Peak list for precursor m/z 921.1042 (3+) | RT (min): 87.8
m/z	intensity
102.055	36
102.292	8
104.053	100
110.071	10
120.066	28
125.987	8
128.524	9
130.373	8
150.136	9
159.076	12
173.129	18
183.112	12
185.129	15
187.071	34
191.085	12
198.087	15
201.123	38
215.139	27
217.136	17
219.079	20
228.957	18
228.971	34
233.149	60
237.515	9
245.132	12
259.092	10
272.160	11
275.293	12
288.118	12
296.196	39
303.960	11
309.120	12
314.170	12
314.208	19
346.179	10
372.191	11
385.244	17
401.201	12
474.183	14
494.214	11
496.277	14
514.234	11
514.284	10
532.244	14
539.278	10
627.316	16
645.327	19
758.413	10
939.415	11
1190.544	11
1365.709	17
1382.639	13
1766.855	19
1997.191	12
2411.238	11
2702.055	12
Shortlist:
1. ISLAEMLEDLHISQDATGEEGASMLT (high, 90%)
PTMs: none
Molecular formula: C115H189N29O45S2
Monoisotopic mass: 2760.2834 Da
Cleavages seen: 10 of 25
Organism: Homo sapiens
Observed mass: 2760.291 Da
Order not shown by the fragments: I1-S2, E8-I12, S13-A16, T17-M24
Peak labels: [(104.053, "imm(M)"), (233.149, "y2"), (296.196, "b3-H2O"), (201.123, "b2"), (102.055, "y1-H2O"), (187.071, "internal-DA"), (120.066, "y1"), (215.139, "y2-H2O"), (219.079, "internal-SM"), (645.327, "b6"), (314.208, "b3"), (1766.855, "b16"), (173.129, "a2"), (1365.709, "b12"), (385.244, "b4"), (217.136, "internal-ML-CO"), (627.316, "b6-H2O"), (185.129, "internal-LA"), (496.277, "b5-H2O"), (159.076, "internal-TG"), (191.085, "internal-SM-CO"), (314.170, "internal-LAE"), (288.118, "internal-DAT"), (401.201, "internal-SLAE"), (245.132, "internal-ML"), (183.112, "b2-H2O"), (272.160, "internal-SLA"), (1190.544, "b23-H2O²⁺"), (110.071, "imm(H)"), (346.179, "y3-H2O"), (259.092, "internal-EE"), (514.284, "b5"), (758.413, "b7")]

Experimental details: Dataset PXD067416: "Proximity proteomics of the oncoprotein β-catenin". Sample origin: Homo sapiens. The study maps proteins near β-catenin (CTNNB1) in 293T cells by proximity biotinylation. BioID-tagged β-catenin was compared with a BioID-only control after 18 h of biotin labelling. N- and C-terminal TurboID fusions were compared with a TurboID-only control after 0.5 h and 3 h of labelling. Recorded for this sample: strain: HEK293T; material: cells, streptavidin pull-down of biotinylated proteins; treatment: biotin; dose: 500 µM biotin; time: 0.5 h biotin labelling; medium: DMEM with 10% fetal bovine serum. Digestion of the proteins employed trypsin. How were the spectra acquired? On LTQ Orbitrap Velos, using HCD.